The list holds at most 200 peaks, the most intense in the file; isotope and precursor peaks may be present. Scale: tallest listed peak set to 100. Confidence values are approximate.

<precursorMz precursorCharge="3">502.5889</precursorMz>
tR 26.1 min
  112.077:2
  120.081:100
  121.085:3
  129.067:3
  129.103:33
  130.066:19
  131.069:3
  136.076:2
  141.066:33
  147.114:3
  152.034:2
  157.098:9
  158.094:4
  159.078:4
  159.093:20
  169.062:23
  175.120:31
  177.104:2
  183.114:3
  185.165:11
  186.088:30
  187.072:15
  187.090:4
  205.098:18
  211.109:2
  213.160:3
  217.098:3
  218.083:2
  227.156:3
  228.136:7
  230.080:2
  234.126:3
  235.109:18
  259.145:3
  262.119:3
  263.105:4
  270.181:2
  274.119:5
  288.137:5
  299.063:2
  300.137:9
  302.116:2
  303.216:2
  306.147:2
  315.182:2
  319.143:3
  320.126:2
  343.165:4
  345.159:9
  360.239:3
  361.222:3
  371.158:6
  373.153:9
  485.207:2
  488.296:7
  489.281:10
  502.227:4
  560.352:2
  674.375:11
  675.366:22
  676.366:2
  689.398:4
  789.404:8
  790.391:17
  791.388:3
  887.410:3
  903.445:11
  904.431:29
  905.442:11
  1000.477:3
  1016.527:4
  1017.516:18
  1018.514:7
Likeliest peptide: ANFGVLNDWQK[Carboxymethyl]R, leaning
Observed mass: 1504.745 Da
Assigned peaks:
120.08: immonium F
129.10: int GV-CO
175.12: y1
186.09: b2
904.43: y6
169.06: b2-NH3
675.37: y4
159.09: immonium W
1017.52: y7
205.10: int FG
790.39: y5
185.17: int VL-CO
905.44: y6 13C
489.28: y3
373.15: b4-NH3
157.10: int GV
228.14: int LN
1018.51: y7 13C
274.12: int DW-CO
187.09: b2 13C
158.09: a2
343.17: int LND
887.41: y6-NH3
361.22: y2
262.12: int NF
213.16: int VL
121.09: immonium F 13C
319.14: int NFG
791.39: y5 13C
234.13: int NF-CO
177.10: int FG-CO
676.37: y4 13C
230.08: int ND
270.18: int GVL
302.12: int DW

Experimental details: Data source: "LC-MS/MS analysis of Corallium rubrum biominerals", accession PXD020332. The sample was prepared from Corallium rubrum. The study characterises the proteins of the organic matrix of the two calcite biominerals of the Mediterranean red coral, the axial skeleton and the sclerites, to understand octocoral biomineralization and its evolution. Pooled axial skeleton and sclerite material was decalcified and split into acid-soluble and acid-insoluble organic matrix fractions, each analysed once by LC-MS/MS. Recorded for this sample: material: sclerites; extract: insoluble organic matrix (acetic acid insoluble); setting: aquarium-cultured colonies, 18 °C seawater. Digestion enzyme: trypsin. MS used: Q Exactive HF.